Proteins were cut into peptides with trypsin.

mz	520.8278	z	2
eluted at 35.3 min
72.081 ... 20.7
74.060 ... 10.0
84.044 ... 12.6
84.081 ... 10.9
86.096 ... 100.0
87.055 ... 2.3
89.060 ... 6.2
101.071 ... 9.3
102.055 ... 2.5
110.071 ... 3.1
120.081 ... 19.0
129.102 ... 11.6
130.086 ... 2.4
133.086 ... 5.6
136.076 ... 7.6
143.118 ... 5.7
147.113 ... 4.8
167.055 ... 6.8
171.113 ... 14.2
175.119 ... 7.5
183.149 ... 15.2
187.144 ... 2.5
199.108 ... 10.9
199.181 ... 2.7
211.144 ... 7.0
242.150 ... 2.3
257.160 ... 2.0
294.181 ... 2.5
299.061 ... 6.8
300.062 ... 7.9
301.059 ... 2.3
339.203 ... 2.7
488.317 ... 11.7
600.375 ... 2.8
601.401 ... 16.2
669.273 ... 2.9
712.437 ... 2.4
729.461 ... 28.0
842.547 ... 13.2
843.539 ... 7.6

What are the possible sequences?
TPIQITIVR - confident, 99%

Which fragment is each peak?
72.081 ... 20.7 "Imm-V"
74.060 ... 10.0 "a1+"
84.044 ... 12.6 "Imm-Q-NH3"
84.081 ... 10.9 "none"
86.096 ... 100.0 "Imm-L/I"
87.055 ... 2.3 "none"
89.060 ... 6.2 "none"
101.071 ... 9.3 "Imm-Q"
102.055 ... 2.5 "none"
110.071 ... 3.1 "none"
120.081 ... 19.0 "none"
129.102 ... 11.6 "none"
130.086 ... 2.4 "none"
133.086 ... 5.6 "none"
136.076 ... 7.6 "none"
143.118 ... 5.7 "none"
147.113 ... 4.8 "none"
167.055 ... 6.8 "none"
171.113 ... 14.2 "a2+"
175.119 ... 7.5 "y1+"
183.149 ... 15.2 "int. PI-CO"
187.144 ... 2.5 "none"
199.108 ... 10.9 "b2+"
199.181 ... 2.7 "none"
211.144 ... 7.0 "int. PI"
242.150 ... 2.3 "int. IQ"
257.160 ... 2.0 "y2-NH3+"
294.181 ... 2.5 "b3-H2O+"
299.061 ... 6.8 "none"
300.062 ... 7.9 "none"
301.059 ... 2.3 "none"
339.203 ... 2.7 "int. PIQ"
488.317 ... 11.7 "y4+"
600.375 ... 2.8 "none"
601.401 ... 16.2 "y5+"
669.273 ... 2.9 "none"
712.437 ... 2.4 "y6-NH3+"
729.461 ... 28.0 "y6+"
842.547 ... 13.2 "y7+"
843.539 ... 7.6 "none"

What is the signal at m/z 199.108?
Assignment for m/z 199.108: b2+, i.e. the first 2 residues (TP), charge 1+.

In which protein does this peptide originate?
Peptidase S41 (B0X56_03870, A0ABD6QXG8, Helicobacter pylori), residues 172 to 180 (not unique: other genes encoding it, 19).